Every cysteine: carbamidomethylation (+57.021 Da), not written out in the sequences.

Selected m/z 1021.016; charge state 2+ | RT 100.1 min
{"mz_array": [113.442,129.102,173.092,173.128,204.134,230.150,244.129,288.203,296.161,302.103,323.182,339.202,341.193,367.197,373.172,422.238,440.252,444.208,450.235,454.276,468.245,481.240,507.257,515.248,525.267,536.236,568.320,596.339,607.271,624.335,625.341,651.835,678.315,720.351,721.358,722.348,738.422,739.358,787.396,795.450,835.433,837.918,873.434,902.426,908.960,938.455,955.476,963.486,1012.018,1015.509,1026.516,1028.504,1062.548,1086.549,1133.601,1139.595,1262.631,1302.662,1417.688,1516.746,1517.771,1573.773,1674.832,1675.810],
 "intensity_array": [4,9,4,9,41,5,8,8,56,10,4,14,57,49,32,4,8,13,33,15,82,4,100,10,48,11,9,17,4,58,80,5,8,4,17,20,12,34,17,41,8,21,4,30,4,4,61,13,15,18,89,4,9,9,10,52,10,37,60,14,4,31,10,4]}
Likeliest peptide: [Gln->pyro-Glu]-QIAATGVDYLACGIGNIHGK, 99%
Monoisotopic mass: 2040.0099 Da | Intensity explained: 87% | From protein: Fructose-1,6-bisphosphate aldolase, class II (BSQ49_08535, A0A3Q8CKL4) | Taxon: Liquorilactobacillus hordei | Observed mass: 2040.017 Da
Annotated peaks: y2 +GK 204.13, y3 +H 341.19, y4 +I 454.28, y5 +N 568.32, y6 +G 625.34, y7 +I 738.42, y8 +G 795.45, y9 +C 955.48, y10 +A 1026.52, y11 +L 1139.60, y12 +Y 1302.66, y12(2+) 651.84, y13 +D 1417.69, y14 +V 1516.75, y15 +G 1573.77, y15(2+) 787.40, y16 +T 1674.83, y16(2+) 837.92, y17(2+) +A 873.43, y18(2+) +A 908.96, b3 +[Gln->pyro-Glu]-QIA 296.16, b4 +A 367.20, b5 +T 468.25, b6 +G 525.27, b7 +V 624.34, b8 +D 739.36, b9 +Y 902.43, b10 +L 1015.51, b11 +A 1086.55, y1-H2O 129.10, y3-H2O 323.18, y9-NH3 938.46, b5-H2O 450.24, b6-H2O 507.26, b8-H2O 721.36, a4 339.20, a5 440.25, a7 596.34, internal AT 173.09, internal AAT 244.13, internal TGVD 373.17

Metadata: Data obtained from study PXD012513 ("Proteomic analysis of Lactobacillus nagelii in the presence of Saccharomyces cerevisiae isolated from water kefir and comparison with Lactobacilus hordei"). Conditions of this sample: organism: Liquorilactobacillus hordei; strain: TMW 1.1822; material: whole culture cells; treatment: none (single culture); time: 10 hour; medium: water kefir medium. The sample was digested using trypsin. Instrument: Q Exactive HF; fragmentation: HCD.